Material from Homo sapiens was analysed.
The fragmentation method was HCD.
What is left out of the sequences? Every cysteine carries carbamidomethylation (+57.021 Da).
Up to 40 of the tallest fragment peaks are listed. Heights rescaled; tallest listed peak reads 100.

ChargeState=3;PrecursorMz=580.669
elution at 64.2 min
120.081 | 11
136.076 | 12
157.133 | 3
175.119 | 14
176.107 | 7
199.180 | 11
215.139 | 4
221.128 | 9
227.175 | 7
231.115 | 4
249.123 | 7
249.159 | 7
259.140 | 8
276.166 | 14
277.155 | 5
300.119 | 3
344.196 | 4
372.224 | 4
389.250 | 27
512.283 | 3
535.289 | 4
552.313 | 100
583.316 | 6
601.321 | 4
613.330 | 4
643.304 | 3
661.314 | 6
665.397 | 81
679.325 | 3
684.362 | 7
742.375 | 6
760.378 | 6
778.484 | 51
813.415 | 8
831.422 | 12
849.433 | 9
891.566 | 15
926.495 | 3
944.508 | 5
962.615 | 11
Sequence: FTLTESVAILLYLTR (prob. 99%)
PTMs: none; Molecular formula: C82H134N18O23; Monoisotopic mass: 1738.9869 Da; Explained intensity: 85%; Protein match: Glutathione S-transferase theta-1 (GSTT1, P30711); Protein positions: 62-76; Species: Homo sapiens; Residues the ladder does not order: F1-T2, L3-S6, V7-A8
Peaks accounted for: 552.313 -> y4 | 665.397 -> y5 | 778.484 -> y6 | 389.250 -> y3 | 891.566 -> y7 | 175.119 -> y1 | 276.166 -> y2 | 831.422 -> b8-H2O | 136.076 -> imm(Y) | 199.180 -> int. IL-CO | 120.081 -> imm(F) | 221.128 -> a2 | 849.433 -> b8 | 259.140 -> y2-NH3 | 249.159 -> int. LY-CO | 249.123 -> b2 | 227.175 -> int. IL | 661.314 -> b6-H2O | 277.155 -> int. LY | 944.508 -> b9-H2O | 215.139 -> int. TL | 344.196 -> b3-H2O | 231.115 -> b2-H2O | 372.224 -> y3-NH3 | 535.289 -> y4-NH3 | 679.325 -> b6